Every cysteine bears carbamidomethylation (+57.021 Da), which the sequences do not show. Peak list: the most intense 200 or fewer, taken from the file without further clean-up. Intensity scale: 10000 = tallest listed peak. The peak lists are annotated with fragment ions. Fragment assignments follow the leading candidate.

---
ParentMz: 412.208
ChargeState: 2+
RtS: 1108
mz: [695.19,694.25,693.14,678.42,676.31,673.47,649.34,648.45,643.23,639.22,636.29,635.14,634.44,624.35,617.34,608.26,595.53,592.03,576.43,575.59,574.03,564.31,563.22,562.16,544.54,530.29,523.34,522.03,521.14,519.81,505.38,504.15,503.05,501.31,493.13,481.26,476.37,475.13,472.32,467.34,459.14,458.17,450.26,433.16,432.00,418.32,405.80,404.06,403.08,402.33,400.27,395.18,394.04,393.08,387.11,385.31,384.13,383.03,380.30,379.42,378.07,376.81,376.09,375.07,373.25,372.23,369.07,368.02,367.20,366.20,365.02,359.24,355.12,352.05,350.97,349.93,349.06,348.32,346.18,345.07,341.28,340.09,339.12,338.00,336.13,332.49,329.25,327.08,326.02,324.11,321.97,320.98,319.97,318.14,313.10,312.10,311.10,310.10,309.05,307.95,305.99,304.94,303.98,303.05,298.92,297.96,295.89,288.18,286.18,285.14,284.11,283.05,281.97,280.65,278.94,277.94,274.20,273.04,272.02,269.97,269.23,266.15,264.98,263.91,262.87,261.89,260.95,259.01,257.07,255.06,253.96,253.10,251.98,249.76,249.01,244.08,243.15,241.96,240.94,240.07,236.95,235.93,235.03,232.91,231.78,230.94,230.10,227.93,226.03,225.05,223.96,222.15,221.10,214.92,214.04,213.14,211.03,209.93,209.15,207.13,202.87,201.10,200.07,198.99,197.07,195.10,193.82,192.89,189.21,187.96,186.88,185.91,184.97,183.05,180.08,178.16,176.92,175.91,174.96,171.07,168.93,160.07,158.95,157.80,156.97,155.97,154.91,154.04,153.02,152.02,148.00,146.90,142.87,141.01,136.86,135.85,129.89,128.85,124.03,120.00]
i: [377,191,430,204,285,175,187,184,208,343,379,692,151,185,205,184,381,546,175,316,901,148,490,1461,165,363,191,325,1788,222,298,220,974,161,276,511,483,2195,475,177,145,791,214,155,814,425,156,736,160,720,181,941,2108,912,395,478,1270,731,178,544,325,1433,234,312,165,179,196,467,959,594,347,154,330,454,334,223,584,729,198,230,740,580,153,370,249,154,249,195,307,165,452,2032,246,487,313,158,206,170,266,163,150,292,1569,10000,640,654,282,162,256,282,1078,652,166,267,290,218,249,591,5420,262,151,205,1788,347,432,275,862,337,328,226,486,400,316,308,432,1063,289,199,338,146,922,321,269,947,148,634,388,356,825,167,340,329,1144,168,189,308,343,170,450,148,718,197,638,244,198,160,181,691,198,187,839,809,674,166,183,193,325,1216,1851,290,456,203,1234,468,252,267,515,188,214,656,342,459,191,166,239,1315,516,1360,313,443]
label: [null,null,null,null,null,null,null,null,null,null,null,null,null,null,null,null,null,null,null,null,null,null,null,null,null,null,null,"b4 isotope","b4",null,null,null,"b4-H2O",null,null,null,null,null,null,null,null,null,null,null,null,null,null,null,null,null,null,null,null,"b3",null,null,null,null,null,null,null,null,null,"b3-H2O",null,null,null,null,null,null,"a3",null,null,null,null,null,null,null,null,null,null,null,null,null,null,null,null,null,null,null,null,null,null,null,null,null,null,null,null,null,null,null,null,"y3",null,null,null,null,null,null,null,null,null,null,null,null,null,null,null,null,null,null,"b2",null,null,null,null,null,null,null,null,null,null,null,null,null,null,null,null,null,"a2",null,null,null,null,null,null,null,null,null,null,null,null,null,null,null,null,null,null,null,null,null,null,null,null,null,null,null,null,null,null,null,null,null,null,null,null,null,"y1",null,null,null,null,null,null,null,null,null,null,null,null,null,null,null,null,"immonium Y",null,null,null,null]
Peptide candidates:
1) TYQQAGR [fair]

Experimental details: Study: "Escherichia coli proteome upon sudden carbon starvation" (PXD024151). This one is from Escherichia coli. The study compares the proteome of Escherichia coli in exponential growth in LB with cells that were suddenly shifted to carbon-free M9 salts for 4 hours. Each condition has two biological replicates, analysed label-free. Enzymatic digestion was performed using trypsin. Spectra were recorded on LTQ Orbitrap Elite using CID fragmentation. Low-resolution MS/MS; allow 0.5 m/z on fragment masses.